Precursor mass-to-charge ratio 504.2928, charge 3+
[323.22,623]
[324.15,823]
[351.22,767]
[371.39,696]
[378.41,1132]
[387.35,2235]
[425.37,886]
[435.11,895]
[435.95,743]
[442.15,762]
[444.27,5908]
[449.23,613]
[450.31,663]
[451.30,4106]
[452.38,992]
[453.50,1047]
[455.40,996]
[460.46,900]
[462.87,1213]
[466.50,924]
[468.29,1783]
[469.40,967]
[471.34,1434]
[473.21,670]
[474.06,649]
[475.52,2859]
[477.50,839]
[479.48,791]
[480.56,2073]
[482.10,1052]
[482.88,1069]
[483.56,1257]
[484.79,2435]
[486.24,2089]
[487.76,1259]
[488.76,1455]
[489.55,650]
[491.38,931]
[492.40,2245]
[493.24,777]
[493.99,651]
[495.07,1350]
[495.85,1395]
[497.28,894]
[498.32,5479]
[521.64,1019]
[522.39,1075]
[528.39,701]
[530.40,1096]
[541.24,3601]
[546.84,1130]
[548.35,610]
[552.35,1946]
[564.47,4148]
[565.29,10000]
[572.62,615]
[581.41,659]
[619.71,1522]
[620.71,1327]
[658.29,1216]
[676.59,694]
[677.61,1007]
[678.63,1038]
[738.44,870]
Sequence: (tmtpro)-VHMTWTK(tmtpro) (85%)
Modified residues: a TMTpro tag on the N-terminus and a TMTpro tag on K7
Chemical formula: C57[13C]14H113N13[15N]4O16S
Calculated monoisotopic mass: 1509.8623 Da
Precursor mass error: -3.8 ppm
Intensity explained: 22%
Bond coverage: 4 of 6
From protein: Solute carrier family 12 member 6 (SLC12A6, Q9UHW9)
Position in protein: 1045-1051
Neutral mass: 1509.857 Da
Ions assigned: 498.32 [precursor-H2O^3], 451.30 [y1], 541.24 [b2], 387.35 [b4^2], 480.56 [b5^2], 552.35 [y2], 452.38 [y1+i], 738.44 [y3]

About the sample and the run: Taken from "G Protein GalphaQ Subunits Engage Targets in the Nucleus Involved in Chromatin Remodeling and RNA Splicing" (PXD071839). The biological source of the sample is Homo sapiens. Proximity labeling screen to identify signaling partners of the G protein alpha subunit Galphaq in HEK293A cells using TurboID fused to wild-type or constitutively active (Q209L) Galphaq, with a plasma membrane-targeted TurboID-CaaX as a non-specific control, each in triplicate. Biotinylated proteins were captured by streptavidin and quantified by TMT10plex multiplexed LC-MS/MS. Experimental condition: strain: HEK293A; material: cells; extract: streptavidin pulldown of biotinylated proteins; multiplexed conditions: Galphaq(Q209L)-TurboID, Galphaq(wild type)-TurboID, TurboID-CaaX control. Proteolysis was carried out with trypsin. Setup: Orbitrap Fusion, CID. The fragment scans are low resolution (about ±0.5 m/z).